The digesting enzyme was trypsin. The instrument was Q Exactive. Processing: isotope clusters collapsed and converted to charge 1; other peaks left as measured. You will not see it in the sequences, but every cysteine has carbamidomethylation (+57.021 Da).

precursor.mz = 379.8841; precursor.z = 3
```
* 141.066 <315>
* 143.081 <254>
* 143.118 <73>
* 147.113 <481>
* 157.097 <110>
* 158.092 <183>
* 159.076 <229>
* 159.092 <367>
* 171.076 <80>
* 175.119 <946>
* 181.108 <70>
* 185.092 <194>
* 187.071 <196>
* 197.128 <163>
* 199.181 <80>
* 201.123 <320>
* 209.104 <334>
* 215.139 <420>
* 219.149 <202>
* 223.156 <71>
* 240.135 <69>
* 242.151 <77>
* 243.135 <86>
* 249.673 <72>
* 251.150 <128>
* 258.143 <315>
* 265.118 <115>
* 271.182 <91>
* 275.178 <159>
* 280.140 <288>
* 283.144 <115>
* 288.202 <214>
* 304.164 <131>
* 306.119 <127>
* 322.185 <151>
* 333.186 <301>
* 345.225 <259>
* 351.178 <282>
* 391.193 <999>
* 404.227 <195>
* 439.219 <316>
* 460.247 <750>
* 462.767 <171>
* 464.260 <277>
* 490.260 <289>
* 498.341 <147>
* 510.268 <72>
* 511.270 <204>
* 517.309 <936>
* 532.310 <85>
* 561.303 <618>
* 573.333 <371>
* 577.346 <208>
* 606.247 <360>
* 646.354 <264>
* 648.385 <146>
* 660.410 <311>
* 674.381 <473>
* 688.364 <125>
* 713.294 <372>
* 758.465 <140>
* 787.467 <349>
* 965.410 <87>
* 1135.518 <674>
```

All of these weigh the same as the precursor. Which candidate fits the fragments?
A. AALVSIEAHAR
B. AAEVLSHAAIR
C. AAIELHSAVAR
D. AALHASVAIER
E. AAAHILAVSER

Answer E: AAAHILAVSER.

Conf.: 99%
Fragment assignments: 143.081 [b2+] | 158.092 [y1-NH3+] | 175.119 [y1+] | 240.135 [int(AVS-H2O)] | 258.143 [int(AVS)] | 280.140 [int(AAH)] | 304.164 [y2+] | 322.185 [int(AHI)] | 351.178 [b4+] | 391.193 [y3+] | 462.767 [y8++] | 464.260 [b5+] | 490.260 [y4+] | 561.303 [y5+] | 577.346 [b6+] | 648.385 [b7+] | 674.381 [y6+] | 787.467 [y7+]